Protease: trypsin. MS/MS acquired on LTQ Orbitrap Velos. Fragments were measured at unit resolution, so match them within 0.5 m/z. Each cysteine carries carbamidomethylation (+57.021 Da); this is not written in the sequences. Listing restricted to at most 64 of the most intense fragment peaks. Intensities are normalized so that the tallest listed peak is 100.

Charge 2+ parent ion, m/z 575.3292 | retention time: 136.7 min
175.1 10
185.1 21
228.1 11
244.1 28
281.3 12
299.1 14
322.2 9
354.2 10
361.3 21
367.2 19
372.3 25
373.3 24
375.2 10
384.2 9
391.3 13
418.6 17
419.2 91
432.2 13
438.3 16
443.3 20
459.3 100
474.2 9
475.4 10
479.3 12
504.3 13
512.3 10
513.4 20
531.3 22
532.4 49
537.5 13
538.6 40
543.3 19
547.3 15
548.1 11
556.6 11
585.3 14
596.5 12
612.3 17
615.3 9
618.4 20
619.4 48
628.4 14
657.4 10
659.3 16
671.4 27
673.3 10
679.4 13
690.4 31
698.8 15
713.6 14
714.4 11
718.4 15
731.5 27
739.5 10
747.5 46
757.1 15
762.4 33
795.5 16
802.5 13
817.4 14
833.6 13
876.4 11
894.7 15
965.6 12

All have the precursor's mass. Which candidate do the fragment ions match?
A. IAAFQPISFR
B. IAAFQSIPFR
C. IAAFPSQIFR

Final answer: B, IAAFQSIPFR.

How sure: near certain
Interpreted peaks: y3 419.2 | y4 532.4 | y5 619.4 | y6 747.5 | b7 731.5 | b5 531.3 | b2 185.1 | b6 618.4 | b5-H2O 513.4 | y7 894.7 | y8 965.6 | a3 228.1 | a4 375.2 | y1 175.1 | y2 322.2